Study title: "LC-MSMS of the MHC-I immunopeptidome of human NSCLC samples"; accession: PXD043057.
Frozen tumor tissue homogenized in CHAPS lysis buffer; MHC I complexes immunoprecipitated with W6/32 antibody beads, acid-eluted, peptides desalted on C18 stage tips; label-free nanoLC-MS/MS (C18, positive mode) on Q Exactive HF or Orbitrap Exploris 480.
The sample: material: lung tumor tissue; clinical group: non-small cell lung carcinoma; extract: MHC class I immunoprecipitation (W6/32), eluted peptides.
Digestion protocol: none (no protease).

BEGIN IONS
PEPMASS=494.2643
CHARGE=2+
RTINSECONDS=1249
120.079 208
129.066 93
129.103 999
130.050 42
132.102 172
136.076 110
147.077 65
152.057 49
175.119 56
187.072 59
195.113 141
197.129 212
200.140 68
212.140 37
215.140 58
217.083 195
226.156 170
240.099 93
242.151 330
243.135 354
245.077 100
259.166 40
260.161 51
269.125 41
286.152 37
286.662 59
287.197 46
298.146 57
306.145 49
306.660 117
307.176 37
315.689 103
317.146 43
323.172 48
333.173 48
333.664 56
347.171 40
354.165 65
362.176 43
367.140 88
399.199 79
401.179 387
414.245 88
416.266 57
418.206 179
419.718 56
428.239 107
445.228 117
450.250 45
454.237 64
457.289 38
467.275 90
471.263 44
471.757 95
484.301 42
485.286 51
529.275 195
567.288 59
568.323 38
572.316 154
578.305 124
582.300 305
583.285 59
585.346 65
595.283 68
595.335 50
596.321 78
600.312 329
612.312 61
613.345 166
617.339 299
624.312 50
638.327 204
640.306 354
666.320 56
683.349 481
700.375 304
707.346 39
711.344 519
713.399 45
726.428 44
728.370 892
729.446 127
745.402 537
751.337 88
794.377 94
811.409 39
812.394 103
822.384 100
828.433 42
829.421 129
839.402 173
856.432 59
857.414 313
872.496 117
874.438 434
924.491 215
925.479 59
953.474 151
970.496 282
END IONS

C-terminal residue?
Leucine or isoleucine, symbol L/I.

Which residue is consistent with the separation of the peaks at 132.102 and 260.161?
Gap of 128.059 observed, consistent with residue mass 128.059 for glutamine (Q).

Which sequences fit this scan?
DERKAQQL
Match confidence: secure

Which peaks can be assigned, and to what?
132.102 y1, 217.083 a2, 242.151 y2-18, 243.135 y2-17, 245.077 b2, 260.161 y2, 401.179 b3, 414.245 internal-ERK, 428.239 y7-17(2+), 484.301 internal-RKAQ, 485.286 internal-ERKA, 529.275 b4, 572.316 a5, 582.300 b5-18, 583.285 b5-17, 600.312 b5, 700.375 a6, 711.344 b6-17, 726.428 y6-17, 728.370 b6, 828.433 a7, 839.402 b7-17, 856.432 b7, 872.496 y7

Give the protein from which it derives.
Cytochrome c oxidase subunit 4 isoform 2, mitochondrial (COX4I2, Q96KJ9), residues 137 to 144.